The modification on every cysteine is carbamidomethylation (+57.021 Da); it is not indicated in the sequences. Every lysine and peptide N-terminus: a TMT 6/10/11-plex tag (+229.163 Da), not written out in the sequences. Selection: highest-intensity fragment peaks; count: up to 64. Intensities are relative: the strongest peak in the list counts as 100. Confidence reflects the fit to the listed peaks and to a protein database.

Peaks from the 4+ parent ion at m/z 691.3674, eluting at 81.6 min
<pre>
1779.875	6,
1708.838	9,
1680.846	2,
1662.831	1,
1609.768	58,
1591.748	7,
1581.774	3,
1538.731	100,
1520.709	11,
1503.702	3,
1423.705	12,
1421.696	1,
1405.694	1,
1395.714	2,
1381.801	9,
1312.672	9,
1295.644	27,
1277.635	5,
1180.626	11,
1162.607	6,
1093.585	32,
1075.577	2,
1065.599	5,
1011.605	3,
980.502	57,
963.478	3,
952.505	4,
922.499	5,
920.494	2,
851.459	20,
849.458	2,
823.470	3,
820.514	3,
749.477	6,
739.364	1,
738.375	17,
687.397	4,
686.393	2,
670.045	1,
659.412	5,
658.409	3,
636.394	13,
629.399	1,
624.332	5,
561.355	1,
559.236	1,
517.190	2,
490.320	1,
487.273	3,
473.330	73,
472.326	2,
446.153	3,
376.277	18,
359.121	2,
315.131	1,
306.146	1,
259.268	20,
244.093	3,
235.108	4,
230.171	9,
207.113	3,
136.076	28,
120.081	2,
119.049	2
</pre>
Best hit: EQHNLEISDQDAVAYALYPK
Match probability: 0.99
Alternative assignments: none
Mods: only the fixed ones
Monoisotopic mass: 2761.4329 Da
Error: +2.8 ppm
Explained intensity: 87%
Bonds covered: 18 of 19
Taxon: Bacillus subtilis
Neutral mass: 2761.440 Da
Assigned peaks:
136.08,immonium Y
207.11,AY-CO internal
230.17,tag ion
235.11,AY internal
244.09,DQ internal
306.15,AYA internal
315.13,QDA internal
359.12,DQD internal
376.28,y1
446.15,SDQD internal
473.33,y2
487.27,b2
624.33,b3
636.39,y3
738.38,b4
749.48,y4
820.51,y5
823.47,a5
851.46,b5
952.51,a6
963.48,b6-NH3
980.50,b6
1075.58,b7-H2O
1093.59,b7
1162.61,b8-H2O
1180.63,b8
1277.64,b9-H2O
1295.64,b9
1395.71,a10
1405.69,b10-H2O
1423.71,b10
1520.71,b11-H2O
1538.73,b11
1581.77,a12
1591.75,b12-H2O
1609.77,b12
1680.85,a13
1708.84,b13
1779.88,b14
Looks chimeric with: DVIEYALTEM[+15.9949]PANK/3 at m/z 690.04, with y2 490.32, y3 561.36, y4 658.41, b4 686.39, b5 849.46, b6 920.49

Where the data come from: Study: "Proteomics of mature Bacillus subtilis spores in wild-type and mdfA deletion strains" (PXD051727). This sample is of Bacillus subtilis PY79 origin. Experimental condition: strain: PY79; material: mature spores; extract: high pH reversed-phase peptide fraction; fraction: 3. Digestion of the proteins employed trypsin. The instrument was Orbitrap Fusion.